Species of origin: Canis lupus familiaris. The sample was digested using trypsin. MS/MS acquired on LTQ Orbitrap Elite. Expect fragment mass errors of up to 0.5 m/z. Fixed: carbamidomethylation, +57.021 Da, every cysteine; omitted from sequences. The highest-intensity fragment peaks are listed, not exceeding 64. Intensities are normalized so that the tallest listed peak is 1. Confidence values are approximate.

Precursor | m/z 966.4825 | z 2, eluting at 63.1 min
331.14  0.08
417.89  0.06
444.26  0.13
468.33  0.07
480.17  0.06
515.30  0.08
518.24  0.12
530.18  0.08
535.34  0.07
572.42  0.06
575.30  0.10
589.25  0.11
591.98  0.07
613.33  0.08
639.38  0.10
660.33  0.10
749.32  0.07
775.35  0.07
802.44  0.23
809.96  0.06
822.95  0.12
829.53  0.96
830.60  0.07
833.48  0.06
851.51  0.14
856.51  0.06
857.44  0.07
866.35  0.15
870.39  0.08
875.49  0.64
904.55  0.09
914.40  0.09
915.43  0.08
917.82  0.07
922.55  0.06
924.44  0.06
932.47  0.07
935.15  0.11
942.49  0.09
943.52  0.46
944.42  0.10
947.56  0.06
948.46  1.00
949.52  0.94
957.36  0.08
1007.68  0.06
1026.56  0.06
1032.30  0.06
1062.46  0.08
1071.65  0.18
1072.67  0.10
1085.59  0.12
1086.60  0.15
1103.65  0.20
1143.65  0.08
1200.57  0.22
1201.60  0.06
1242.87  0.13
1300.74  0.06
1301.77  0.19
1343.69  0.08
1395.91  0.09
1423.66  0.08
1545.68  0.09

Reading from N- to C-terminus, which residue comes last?
Arginine, i.e. R.

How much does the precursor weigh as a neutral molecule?
Neutral mass: 1930.950 Da; formula: (m/z − 1.00728) × 2.

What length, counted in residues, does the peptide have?
Its length is 18 residues.

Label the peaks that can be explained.
444.26 → y4
515.30 → y5 +A
572.42 → y6 +G
829.53 → y8 +PC
943.52 → y9 +N
1071.65 → y10 +K
1301.77 → y12 +TE
822.95 → y15++ +VDE
866.35 → y16++ +S
1103.65 → b10
613.33 → b6-H2O
1085.59 → b10-H2O
1086.60 → b10-NH3
1343.69 → b12-NH3
833.48 → a8
1200.57 → y11 or b11
1545.68 → b15 or y14
957.36 → p-H2O++
830.60 → y8 iso1
944.42 → y9 iso1
1072.67 → y10 iso1

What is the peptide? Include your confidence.
SLSVDETEKNPCGAGIVR (secure, 99%)